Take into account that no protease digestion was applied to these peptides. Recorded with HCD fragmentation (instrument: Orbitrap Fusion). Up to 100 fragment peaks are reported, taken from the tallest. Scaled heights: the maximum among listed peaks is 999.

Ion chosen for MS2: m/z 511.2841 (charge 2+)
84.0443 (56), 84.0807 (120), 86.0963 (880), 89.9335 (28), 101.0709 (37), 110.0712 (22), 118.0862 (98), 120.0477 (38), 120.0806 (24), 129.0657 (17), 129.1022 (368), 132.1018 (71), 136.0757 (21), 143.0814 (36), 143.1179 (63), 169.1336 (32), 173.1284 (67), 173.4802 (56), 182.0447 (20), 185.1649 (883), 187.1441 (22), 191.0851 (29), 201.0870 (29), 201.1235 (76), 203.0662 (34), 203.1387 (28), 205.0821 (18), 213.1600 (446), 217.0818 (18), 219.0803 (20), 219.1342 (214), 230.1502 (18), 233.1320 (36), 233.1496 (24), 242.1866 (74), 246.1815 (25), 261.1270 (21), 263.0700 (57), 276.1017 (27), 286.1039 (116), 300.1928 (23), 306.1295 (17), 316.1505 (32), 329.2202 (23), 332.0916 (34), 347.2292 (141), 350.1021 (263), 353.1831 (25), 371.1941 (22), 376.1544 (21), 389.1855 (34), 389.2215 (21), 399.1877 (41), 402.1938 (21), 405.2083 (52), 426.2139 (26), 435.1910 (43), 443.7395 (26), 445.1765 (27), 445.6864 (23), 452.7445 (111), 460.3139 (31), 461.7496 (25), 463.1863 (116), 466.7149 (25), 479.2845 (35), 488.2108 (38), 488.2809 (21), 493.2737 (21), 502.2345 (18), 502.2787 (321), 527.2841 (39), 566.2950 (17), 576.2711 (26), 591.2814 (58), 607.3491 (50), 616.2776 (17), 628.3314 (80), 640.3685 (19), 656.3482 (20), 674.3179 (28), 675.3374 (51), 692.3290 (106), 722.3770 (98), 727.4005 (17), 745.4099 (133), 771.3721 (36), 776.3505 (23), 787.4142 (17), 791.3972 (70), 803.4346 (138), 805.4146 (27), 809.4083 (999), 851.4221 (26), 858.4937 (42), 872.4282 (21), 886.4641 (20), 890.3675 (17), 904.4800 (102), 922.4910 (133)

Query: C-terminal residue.
Valine, i.e. V.

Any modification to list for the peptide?
Yes, record oxidation on M5.

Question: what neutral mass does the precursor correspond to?
Evaluating 2 × (m/z − 1.00728) gives 1020.554 Da.

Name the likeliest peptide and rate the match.
VLSDM[+15.9949]LKTV, 0.99

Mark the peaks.
809.4083: y7+, 185.1649: a2+, 86.0963: L/I immonium, 213.1600: b2+, 502.2787: parent-H2O++, 350.1021: internal SDM[+15.9949], 219.1342: y2+, 347.2292: y3+, 803.4346: b7+, 745.4099: y7-CH4SO+, 922.4910: y8+, 84.0807: K-NH3 immonium, 463.1863: internal LSDM[+15.9949], 452.7445: b8++, 904.4800: b8+, 118.0862: y1+, 722.3770: y6+, 201.1235: y2-H2O+, 242.1866: internal LK, 791.3972: y7-H2O+, 263.0700: internal DM[+15.9949], 405.2083: y7++, 675.3374: b6+, 607.3491: y5+, 858.4937: y8-CH4SO+, 233.1320: internal M[+15.9949]L-CO, 479.2845: parent-CH4SO++, 332.0916: internal SDM[+15.9949]-H2O, 203.0662: internal SD, 316.1505: internal LSD, 460.3139: y4+, 443.7395: b8-H2O++, 461.7496: y8++, 300.1928: b3+, 329.2202: y3-H2O+, 376.1544: internal DM[+15.9949]L, 389.2215: internal M[+15.9949]LK, 261.1270: internal M[+15.9949]L, 886.4641: b8-H2O+, 230.1502: internal KT

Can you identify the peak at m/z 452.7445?
m/z 452.7445 corresponds to b8++, i.e. the first 8 residues (VLSDMLKT), charge 2+.

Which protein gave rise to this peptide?
eEF1A lysine and N-terminal methyltransferase (METTL13, Q8N6R0), residues 688 to 696.